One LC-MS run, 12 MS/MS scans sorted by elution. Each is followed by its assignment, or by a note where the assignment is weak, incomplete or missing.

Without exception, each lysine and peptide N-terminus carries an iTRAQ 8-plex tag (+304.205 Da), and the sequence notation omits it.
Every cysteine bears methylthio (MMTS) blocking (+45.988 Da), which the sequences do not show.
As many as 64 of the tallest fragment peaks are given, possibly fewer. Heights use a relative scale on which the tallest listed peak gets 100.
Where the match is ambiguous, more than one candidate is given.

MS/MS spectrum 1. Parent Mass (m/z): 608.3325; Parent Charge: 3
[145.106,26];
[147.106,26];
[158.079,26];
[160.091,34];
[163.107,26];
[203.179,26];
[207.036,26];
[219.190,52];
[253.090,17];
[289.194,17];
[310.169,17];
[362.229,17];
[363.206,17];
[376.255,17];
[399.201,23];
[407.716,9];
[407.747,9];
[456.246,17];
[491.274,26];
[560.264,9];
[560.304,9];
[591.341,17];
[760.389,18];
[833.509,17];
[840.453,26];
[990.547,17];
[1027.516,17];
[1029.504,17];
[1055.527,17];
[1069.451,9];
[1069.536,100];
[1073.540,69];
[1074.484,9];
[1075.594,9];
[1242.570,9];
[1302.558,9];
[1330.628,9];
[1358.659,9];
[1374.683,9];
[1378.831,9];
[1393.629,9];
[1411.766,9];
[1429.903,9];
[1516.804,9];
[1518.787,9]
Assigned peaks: none made
Assignment: unknown

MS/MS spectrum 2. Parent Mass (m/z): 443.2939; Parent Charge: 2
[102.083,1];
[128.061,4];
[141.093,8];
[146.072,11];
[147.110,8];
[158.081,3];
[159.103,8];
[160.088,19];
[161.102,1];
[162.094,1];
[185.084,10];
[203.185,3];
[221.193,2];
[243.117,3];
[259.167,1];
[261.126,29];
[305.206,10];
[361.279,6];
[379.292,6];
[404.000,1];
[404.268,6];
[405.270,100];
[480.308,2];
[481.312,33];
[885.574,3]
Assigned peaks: none made
Assignment: no confident match

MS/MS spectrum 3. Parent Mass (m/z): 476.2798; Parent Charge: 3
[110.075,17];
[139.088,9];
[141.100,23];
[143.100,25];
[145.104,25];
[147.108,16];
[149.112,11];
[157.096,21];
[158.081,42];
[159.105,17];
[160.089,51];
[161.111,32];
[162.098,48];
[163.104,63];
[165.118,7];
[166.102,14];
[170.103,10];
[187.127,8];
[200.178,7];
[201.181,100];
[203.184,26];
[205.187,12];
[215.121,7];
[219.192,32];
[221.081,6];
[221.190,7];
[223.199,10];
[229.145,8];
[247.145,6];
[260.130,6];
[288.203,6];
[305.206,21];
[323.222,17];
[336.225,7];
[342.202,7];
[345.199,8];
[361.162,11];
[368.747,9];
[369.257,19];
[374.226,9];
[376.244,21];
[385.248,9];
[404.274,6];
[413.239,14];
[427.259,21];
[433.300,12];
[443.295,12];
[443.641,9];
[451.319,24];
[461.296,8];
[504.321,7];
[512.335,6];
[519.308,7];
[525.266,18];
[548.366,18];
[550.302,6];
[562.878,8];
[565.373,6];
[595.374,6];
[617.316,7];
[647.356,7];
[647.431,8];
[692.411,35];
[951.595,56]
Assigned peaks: none made
Assignment: no confident match

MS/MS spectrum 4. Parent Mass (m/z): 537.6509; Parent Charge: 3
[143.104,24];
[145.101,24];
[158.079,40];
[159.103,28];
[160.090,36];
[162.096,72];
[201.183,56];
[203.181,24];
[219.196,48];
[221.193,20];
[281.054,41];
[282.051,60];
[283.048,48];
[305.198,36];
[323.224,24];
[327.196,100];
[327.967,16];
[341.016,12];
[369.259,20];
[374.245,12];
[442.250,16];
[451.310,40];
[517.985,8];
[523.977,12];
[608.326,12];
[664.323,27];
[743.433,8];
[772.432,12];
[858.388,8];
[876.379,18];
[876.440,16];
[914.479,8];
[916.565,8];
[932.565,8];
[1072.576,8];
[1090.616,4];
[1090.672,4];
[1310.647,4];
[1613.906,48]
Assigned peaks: none made
Assignment: none found

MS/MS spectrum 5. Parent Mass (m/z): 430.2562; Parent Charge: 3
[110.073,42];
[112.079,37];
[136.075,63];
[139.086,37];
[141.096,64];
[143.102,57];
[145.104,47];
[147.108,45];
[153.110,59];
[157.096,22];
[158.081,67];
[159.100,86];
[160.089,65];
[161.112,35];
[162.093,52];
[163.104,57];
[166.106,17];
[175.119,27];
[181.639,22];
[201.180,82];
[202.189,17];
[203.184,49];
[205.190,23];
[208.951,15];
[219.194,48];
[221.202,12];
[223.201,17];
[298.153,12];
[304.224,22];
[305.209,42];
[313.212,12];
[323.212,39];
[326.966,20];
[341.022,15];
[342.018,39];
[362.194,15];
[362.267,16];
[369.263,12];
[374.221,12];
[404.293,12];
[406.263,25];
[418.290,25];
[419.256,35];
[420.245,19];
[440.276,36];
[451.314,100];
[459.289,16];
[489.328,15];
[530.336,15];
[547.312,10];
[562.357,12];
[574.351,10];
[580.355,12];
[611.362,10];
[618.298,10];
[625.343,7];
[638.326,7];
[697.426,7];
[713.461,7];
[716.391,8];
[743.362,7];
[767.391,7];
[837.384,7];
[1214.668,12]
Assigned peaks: none made
Assignment: no reliable match

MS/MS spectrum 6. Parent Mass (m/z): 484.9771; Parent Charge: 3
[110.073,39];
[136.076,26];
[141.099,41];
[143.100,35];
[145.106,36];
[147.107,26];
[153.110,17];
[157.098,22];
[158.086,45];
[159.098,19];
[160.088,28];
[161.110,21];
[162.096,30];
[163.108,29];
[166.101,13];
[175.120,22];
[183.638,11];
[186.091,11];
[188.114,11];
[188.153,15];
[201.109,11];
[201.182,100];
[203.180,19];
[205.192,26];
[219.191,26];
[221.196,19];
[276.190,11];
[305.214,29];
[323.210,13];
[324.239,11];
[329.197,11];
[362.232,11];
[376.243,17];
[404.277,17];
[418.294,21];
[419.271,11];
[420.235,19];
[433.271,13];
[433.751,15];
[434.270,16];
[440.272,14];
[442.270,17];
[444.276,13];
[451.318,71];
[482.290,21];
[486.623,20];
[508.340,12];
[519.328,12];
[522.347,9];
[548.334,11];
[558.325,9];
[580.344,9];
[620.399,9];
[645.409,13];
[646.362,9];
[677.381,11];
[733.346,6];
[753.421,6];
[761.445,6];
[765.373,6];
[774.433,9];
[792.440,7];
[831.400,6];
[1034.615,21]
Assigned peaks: none made
Assignment: unknown

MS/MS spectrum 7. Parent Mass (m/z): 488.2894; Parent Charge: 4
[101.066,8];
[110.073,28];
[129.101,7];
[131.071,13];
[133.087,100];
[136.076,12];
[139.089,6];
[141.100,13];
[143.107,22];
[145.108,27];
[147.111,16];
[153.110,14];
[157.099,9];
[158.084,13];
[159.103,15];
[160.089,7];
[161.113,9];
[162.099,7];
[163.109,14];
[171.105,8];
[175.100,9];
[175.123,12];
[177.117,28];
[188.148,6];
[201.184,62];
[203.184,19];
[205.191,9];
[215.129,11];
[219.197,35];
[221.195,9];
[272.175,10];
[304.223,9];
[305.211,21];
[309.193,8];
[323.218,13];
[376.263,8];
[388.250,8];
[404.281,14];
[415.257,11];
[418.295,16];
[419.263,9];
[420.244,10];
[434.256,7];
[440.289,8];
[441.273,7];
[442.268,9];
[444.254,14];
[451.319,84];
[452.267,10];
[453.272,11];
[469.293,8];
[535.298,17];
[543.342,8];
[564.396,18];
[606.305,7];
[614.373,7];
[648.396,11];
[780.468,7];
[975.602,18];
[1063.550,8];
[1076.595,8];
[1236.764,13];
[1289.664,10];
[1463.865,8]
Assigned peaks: none made
Assignment: unidentified

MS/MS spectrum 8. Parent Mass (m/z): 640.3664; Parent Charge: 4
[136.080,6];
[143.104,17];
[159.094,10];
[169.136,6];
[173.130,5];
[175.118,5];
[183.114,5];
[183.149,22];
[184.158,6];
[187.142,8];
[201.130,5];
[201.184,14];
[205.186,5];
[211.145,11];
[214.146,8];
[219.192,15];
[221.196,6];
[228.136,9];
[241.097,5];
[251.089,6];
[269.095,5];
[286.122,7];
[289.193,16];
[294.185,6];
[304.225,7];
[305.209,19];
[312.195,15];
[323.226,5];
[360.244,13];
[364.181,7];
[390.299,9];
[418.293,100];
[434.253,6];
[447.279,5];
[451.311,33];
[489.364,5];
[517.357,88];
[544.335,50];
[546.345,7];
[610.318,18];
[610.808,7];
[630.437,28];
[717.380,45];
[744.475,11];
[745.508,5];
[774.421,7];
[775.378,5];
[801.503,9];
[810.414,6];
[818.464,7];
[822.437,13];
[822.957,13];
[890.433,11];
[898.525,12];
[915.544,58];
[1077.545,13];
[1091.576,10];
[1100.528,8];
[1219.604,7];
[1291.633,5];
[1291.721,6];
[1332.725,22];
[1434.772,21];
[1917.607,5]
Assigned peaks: none made
Assignment: no reliable match

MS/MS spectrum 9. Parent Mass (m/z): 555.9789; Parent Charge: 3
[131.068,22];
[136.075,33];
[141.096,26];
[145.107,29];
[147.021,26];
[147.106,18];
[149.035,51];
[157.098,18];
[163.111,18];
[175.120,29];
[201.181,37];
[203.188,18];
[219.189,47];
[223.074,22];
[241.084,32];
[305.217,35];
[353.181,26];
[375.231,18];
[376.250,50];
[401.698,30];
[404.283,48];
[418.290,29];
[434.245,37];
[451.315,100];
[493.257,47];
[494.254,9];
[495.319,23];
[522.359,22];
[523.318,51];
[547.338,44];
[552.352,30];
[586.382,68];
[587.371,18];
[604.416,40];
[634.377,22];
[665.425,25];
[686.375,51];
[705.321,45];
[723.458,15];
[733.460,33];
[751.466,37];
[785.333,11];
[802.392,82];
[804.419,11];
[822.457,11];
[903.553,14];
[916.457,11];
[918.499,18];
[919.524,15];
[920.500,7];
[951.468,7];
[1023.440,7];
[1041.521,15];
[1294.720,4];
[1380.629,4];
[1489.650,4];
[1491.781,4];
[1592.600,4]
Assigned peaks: {"175.120": "y1", "493.257": "y4", "705.321": "y6", "802.392": "y7", "401.698": "y7(2+)", "404.283": "b1", "751.466": "b4", "586.382": "b3-H2O", "733.460": "b4-H2O"}
Assignment: VLSFIPPDGNFR, probability 80%

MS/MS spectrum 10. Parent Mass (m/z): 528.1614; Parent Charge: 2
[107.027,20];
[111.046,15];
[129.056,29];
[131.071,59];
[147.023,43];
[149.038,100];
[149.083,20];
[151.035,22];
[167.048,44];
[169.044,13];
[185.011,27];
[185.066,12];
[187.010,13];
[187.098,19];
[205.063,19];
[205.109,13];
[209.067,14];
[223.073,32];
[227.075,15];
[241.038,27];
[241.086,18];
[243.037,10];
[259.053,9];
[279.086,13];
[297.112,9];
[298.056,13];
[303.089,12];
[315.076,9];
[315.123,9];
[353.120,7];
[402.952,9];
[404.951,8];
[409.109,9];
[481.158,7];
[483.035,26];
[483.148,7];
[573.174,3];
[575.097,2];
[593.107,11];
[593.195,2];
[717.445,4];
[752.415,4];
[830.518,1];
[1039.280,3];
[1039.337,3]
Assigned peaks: none made
Assignment: no confident match

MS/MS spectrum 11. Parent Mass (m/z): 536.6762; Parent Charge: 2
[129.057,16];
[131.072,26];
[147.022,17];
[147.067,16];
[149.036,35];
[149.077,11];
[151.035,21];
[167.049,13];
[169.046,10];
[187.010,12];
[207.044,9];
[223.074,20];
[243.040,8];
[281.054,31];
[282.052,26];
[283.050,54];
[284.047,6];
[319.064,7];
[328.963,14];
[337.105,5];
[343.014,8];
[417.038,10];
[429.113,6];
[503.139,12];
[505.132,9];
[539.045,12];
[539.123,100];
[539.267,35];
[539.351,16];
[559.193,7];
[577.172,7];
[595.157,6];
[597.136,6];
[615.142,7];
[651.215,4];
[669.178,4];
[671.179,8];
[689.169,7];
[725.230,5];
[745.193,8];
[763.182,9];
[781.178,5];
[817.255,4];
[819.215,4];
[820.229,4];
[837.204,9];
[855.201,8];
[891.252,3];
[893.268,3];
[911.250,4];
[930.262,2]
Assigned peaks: none made
Assignment: unassigned

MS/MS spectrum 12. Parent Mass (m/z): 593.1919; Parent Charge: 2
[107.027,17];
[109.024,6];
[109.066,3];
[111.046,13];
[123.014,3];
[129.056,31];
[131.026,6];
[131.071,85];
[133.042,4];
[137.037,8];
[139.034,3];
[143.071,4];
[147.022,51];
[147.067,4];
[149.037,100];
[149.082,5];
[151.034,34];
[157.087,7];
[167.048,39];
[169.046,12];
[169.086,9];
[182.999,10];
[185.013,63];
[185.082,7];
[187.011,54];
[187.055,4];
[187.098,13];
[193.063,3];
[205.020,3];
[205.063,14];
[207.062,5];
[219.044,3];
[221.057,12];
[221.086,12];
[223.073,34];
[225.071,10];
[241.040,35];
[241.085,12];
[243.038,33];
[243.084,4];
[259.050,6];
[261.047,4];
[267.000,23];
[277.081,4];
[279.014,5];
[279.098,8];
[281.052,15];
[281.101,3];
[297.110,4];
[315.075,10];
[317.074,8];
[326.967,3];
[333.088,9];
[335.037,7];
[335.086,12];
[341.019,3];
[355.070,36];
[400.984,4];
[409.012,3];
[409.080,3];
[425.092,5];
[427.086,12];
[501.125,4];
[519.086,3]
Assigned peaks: none made
Assignment: unassigned

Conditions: Species sampled: Homo sapiens. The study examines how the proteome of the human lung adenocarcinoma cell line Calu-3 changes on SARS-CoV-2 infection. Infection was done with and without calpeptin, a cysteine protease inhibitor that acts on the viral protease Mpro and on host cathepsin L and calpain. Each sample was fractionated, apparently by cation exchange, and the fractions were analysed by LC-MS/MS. Sample conditions: strain: Calu-3; material: cells. The digest was prepared with trypsin. Instrument for these spectra: TripleTOF 5600.